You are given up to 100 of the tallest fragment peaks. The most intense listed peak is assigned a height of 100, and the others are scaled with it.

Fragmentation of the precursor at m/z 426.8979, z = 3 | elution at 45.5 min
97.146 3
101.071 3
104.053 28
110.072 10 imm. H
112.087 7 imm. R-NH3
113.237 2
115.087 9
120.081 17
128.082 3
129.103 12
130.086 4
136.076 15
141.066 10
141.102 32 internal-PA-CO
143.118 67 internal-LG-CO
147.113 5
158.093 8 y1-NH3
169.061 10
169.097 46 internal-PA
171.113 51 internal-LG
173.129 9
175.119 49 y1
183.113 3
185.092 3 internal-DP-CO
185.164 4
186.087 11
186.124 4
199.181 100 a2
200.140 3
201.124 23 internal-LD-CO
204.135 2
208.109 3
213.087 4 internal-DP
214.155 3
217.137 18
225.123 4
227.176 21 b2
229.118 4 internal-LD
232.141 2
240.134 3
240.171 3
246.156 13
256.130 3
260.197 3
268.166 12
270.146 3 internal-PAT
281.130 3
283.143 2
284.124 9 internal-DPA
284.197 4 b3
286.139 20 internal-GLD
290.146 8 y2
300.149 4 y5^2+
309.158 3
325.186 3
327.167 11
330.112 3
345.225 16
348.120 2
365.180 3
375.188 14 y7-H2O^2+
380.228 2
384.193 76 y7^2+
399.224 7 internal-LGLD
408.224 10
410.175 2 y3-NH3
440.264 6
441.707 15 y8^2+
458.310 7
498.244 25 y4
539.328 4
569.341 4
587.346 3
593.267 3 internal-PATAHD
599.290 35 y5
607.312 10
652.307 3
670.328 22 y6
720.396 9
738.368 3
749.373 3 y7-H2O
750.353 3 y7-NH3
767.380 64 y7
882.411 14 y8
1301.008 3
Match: LLGLDPATAHDR
Probability: 99%
Mods: none
Elemental formula: C55H91N17O18
Calculated monoisotopic mass: 1277.6728 Da
Mass error: -0.7 ppm
Matched intensity: 69%
Cleavages seen: 9 of 11
Protein match: histidine kinase (Pden_4128, A1B9J8)
Position in protein: 424-435
Species: Paracoccus denitrificans
Stretches of unproven order: A9-H10

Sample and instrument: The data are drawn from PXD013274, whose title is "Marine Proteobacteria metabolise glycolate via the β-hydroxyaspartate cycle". The sample was taken from Paracoccus denitrificans PD1222. Sample details: strain: PD1222; material: cells; time: mid-exponential phase; extract: SDS lysate, tryptic peptides (SP3). Digestion of the proteins employed trypsin. Spectra from Q Exactive.